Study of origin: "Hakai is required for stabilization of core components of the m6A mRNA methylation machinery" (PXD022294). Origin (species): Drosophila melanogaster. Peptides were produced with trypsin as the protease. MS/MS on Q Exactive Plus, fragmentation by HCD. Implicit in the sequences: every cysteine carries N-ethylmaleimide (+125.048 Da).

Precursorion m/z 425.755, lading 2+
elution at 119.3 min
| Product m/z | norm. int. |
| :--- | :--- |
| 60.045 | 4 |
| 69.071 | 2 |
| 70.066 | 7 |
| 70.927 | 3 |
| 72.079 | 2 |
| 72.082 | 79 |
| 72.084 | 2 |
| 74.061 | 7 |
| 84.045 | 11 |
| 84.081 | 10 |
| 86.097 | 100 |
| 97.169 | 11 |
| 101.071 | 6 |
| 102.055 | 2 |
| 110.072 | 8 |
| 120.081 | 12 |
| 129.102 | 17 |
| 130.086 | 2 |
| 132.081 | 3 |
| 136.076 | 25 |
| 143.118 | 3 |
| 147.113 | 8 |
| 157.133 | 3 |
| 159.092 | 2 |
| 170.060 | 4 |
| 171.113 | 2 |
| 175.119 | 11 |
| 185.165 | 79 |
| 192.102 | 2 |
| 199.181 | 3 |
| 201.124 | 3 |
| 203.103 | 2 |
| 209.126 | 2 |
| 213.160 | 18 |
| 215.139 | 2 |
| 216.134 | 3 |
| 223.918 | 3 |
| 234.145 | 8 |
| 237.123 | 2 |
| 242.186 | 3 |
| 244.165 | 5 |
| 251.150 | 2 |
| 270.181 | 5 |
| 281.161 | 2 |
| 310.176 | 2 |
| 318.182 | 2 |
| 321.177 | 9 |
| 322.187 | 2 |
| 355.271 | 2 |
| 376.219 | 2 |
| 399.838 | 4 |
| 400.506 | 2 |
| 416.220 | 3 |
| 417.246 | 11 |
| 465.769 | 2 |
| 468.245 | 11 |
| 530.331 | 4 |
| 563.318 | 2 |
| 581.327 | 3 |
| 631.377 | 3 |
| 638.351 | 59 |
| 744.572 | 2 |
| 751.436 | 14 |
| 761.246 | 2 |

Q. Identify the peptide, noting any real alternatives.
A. VLGLFSSK (confident)

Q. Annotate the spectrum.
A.
ion	m/z
y1	147.113
y2	234.145
y3	321.177
y4	468.245
y5	581.327
y6	638.351
y7	751.436
y7 2+	376.219
b2	213.160
b3	270.181
b5	530.331
y1-H2O	129.102
y1-NH3	130.086
y2-H2O	216.134
y5-H2O	563.318
a2	185.165
a3	242.186
precursor-NH3 2+	417.246
int. LG-CO	143.118
int. LG	171.113
int. GLF	318.182
imm S	60.045
imm V	72.082
imm K-NH3	84.081
imm L/I	86.097
imm F	120.081

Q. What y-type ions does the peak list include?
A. y1, y2, y3, y4, y5, y6 and y7.